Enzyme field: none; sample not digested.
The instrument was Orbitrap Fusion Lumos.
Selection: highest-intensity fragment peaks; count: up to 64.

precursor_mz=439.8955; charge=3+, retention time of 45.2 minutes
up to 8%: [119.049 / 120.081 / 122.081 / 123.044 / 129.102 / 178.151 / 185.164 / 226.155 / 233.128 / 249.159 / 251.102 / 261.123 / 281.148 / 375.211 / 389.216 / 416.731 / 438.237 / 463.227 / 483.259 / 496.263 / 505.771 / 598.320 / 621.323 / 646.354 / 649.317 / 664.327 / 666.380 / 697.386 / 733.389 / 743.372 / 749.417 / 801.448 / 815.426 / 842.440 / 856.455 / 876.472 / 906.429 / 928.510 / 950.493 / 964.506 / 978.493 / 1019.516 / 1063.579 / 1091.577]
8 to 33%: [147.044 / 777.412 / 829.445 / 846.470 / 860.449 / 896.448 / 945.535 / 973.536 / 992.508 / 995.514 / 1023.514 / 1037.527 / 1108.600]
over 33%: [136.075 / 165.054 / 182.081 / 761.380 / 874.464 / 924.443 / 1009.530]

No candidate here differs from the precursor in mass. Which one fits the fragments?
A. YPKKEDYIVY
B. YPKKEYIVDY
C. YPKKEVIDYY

YPKKEDYIVY (A). Ion types: b and y; matched: 8 for A, 4 for B and 5 for C.

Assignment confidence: 99%
Fragment annotation:
m/z 182.08: y1
m/z 281.15: y2
m/z 261.12: b2
m/z 389.22: b3
m/z 646.35: b5
m/z 761.38: b6
m/z 924.44: b7
m/z 1037.53: b8
m/z 743.37: b6-H2O
m/z 906.43: b7-H2O
m/z 1019.52: b8-H2O
m/z 233.13: a2
m/z 733.39: a6
m/z 896.45: a7
m/z 1009.53: a8
m/z 226.16: internal-PK
m/z 598.32: internal-PKKED
m/z 136.08: imm Y